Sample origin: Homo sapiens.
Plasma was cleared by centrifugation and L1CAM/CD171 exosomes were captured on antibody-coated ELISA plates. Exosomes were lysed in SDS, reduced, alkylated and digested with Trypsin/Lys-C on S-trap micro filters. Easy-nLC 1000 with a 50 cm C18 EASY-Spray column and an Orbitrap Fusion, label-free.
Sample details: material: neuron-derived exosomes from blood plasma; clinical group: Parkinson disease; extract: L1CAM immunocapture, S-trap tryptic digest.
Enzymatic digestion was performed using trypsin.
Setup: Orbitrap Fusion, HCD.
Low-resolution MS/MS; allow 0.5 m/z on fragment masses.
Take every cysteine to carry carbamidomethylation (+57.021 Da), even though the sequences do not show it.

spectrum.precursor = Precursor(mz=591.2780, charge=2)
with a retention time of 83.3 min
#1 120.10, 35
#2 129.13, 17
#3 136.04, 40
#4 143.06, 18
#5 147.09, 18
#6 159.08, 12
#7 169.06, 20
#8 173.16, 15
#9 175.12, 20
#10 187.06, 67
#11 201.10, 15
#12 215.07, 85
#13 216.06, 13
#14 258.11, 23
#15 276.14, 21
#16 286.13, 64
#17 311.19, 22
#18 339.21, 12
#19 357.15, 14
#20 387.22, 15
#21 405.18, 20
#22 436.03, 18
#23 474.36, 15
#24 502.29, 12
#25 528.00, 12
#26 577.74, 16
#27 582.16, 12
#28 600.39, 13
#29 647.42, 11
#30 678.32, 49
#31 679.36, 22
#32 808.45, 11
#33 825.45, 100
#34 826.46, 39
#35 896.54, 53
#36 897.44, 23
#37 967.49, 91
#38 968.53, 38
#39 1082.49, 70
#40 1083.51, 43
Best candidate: VDAAFSWEEK, 0.99
Theoretical neutral mass: 1180.5401 Da; Precursor mass error: +1.2 ppm; Matched intensity: 79%; From protein: Hemopexin (HPX, P02790); Position in protein: 308-317; Cleavage: one end was not made by the enzyme; Order taken from the database: S6-W7
Annotated peaks: 120.10: Imm-F, 129.13: y1-H2O, 147.09: y1, 159.08: Imm-W, 187.06: a2, 215.07: b2, 258.11: a3 or y2-H2O, 276.14: y2, 286.13: b3, 339.21: b4-H2O, 357.15: b4, 387.22: y3-H2O, 405.18: y3, 582.16: precursor-H2O++, 678.32: y5, 679.36: y5 iso1, 808.45: y6-NH3, 825.45: y6, 826.46: y6 iso1, 896.54: y7, 897.44: y7 iso1, 967.49: y8, 968.53: y8 iso1, 1082.49: y9, 1083.51: y9 iso1